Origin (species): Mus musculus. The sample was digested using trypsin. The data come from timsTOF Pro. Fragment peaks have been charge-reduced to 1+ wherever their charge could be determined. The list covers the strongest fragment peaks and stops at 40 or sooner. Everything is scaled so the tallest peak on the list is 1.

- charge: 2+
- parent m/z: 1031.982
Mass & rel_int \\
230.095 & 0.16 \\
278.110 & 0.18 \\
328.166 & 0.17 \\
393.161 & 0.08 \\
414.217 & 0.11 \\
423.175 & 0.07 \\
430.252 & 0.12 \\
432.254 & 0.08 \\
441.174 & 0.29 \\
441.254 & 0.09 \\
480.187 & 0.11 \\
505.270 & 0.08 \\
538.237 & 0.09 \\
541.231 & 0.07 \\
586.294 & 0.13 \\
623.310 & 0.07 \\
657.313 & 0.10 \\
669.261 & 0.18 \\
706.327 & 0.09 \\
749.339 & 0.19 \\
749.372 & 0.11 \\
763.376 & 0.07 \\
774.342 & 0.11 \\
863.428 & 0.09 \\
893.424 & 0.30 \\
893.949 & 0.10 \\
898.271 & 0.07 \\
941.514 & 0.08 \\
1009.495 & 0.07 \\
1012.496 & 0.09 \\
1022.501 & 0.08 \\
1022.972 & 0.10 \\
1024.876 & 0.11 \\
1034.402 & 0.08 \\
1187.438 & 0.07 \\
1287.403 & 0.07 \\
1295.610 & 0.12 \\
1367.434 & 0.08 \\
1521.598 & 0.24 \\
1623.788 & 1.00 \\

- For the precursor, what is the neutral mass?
  Evaluating 2 × (m/z − 1.00728) gives 2061.949 Da.

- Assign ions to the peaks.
  505.270: y4 | 749.339: y6 +ED | 1009.495: y8 +FI | 1295.610: y11 +QSA | 763.376: y13^2+ +MV | 893.424: y15^2+ +YP | 278.110: b2 +NY | 441.174: b3 +Y | 538.237: b4 +P | 669.261: b5 +M | 1022.972: p-H2O^2+ | 328.166: int. PMV

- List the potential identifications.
  - NYYPMVQSAFIEDDKSR (prob. 0.99)

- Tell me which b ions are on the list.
  b2, b3, b4 and b5.

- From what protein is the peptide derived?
  Epididymis-specific alpha-mannosidase (Man2b2, O54782), residues 764 to 780.

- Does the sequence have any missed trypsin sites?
  Yes; the enzyme missed 1, after K15.